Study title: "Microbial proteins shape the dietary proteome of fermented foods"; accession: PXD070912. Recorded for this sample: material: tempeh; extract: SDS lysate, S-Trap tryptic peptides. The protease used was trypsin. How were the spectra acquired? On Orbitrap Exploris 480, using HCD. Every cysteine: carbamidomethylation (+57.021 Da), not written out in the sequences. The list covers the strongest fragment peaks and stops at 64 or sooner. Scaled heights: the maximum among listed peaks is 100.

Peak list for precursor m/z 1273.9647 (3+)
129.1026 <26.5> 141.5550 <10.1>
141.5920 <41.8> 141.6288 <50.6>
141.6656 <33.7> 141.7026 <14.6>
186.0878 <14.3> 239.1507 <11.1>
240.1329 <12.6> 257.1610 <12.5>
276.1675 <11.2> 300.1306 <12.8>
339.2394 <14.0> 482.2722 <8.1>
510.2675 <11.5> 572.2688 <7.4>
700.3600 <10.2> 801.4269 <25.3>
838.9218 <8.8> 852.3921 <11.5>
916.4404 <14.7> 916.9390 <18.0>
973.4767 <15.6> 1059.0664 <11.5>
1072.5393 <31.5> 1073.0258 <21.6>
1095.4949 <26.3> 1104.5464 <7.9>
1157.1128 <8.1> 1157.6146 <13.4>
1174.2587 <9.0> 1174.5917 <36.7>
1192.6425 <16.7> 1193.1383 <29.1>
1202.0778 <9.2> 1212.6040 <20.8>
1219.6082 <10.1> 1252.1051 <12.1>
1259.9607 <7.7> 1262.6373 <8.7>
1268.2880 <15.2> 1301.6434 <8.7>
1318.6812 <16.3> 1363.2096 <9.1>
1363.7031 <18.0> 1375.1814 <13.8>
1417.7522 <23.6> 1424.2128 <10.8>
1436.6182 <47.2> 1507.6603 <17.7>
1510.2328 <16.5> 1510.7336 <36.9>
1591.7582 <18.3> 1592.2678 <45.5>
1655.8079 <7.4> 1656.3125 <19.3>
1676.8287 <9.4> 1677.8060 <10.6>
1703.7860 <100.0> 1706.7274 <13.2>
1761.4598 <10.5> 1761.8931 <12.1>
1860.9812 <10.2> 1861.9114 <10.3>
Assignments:
276.1675	y2 +TR
1095.4949	y10
1436.6182	y13 +PED
1507.6603	y14 +A
1703.7860	y16 +PV
852.3921	y16^2
916.4404	y17^2 +K
1202.0778	y23^2
1424.2128	y27^2
1510.2328	y29^2 +GD
1591.7582	y30^2 +Y
1655.8079	y31^2 +K
1174.2587	y33^3 +PI
186.0878	b2 +GQ
300.1306	b3 +N
510.2675	b5 +PI
801.4269	b7 +KY
973.4767	b9 +GD
1072.5393	b10 +V
1219.6082	b11 +F
1318.6812	b12 +V
1417.7522	b13 +V
1676.8287	b16 +SGD
838.9218	b16^2
1059.0664	b20^2
1157.1128	b22^2 +PV
1192.6425	b23^2 +A
1363.2096	b26^2 +PED
1301.6434	b12-NH3
482.2722	a5
1268.2880	parent-NH3^3
257.1610	int(QK)
339.2394	int(PIK)
916.9390	y17^2 isotope
1157.6146	b22^2 isotope
1193.1383	b23^2 isotope
1363.7031	b26^2 isotope
1510.7336	y29^2 isotope
1592.2678	y30^2 isotope
1656.3125	y31^2 isotope
Putative peptide: GQNPIKYGDVFVVSGDLAQKPVAPEDAAMMQSAETR (very high)
Elemental formula: C165H263N45O55S2; Monoisotopic mass: 3818.8608 Da; Mass error: +3.0 ppm; Bonds covered: 17 of 35; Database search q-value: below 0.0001; Precursor neutral mass: 3818.872 Da; Order not shown by the fragments: G1-Q2, P4-I5, G8-D9, S14-D16, L17-Q19, P21-V22, P24-D26, A27-E34, T35-R36